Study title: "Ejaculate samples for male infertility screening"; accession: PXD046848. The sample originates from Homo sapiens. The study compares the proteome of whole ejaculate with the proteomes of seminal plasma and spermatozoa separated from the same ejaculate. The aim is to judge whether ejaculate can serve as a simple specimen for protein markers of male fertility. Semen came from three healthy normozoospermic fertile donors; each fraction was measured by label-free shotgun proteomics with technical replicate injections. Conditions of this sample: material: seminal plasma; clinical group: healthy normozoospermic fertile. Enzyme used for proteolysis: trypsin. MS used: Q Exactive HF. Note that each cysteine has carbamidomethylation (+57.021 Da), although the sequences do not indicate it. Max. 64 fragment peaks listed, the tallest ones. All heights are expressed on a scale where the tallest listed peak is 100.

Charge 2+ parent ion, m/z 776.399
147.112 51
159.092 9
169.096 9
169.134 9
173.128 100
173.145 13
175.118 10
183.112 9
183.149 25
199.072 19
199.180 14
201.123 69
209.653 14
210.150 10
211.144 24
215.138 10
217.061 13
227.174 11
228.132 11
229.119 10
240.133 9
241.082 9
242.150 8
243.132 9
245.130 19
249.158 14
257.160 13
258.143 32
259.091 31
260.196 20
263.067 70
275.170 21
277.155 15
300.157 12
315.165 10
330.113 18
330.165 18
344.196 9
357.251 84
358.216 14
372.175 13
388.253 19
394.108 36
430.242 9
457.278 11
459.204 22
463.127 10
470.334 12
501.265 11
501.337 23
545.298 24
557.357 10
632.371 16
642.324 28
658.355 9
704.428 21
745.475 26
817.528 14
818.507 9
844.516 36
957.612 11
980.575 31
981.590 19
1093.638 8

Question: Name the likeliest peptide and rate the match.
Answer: M(ox)DMSNIVLMLIQK (prob. 98%)

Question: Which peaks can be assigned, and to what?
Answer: 147.112 y1; 199.072 b2-CH4SO; 257.160 y2-H2O; 258.143 y2-NH3; 263.067 b2; 275.170 y2; 315.165 int SNI; 344.196 int VLM; 358.216 int LML; 388.253 y3; 394.108 b3; 463.127 b4-H2O; 501.337 y4; 632.371 y5; 957.612 y8
Further peaks fit a co-eluting peptide: SLEEIYLFSLPIK (2+), giving 201.123 b2; 260.196 y2; 330.165 b3; 459.204 b4; 470.334 y4; 704.428 y6; 980.575 y8